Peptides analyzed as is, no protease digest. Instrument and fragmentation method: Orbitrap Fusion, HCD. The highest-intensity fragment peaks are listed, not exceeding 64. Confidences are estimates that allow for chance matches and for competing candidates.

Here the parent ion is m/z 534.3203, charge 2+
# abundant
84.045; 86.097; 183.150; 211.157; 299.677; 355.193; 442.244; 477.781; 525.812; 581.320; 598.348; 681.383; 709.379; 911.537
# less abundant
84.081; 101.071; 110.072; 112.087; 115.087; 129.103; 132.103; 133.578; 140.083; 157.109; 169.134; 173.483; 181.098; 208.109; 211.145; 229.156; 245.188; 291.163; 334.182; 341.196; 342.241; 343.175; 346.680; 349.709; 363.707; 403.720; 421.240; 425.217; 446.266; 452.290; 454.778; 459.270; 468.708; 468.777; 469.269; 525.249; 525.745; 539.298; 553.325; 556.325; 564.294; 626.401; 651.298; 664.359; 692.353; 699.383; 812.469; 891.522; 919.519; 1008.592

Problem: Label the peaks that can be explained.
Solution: 132.10 is y1+ +L, 245.19 is y2+ +L, 342.24 is y3+ +P, 626.40 is y5+ +RQ, 812.47 is y7+ +GE, 911.54 is y8+ +V, 442.24 is b4+, 598.35 is b5+ +R, 299.68 is b5++, 363.71 is b6++ +Q, 468.78 is b8++ +PL, 452.29 is y4-H2O+, 425.22 is b4-NH3+, 581.32 is b5-NH3+, 291.16 is b5-NH3++, 709.38 is b6-NH3+, 355.19 is b6-NH3++, 403.72 is b7-NH3++, 919.52 is b8-NH3+, 525.81 is prec-NH3++, 183.15 is int(PL-CO), 211.15 is int(PL), 343.18 is int(GER), 84.05 is imm. E-H2O, 86.10 is imm. L/I, 101.07 is imm. Q, 112.09 is imm. R-NH3

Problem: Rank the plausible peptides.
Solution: RVGERQPLL, 99%

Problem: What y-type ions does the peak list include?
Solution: y1, y2, y3, y5, y7 and y8.

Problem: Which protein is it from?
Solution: Eukaryotic translation initiation factor 3 subunit C-like protein (EIF3CL, B5ME19), residues 720 to 728 (other genes whose proteins hold it: 1).

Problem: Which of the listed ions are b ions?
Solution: b4, b5, b6 and b8.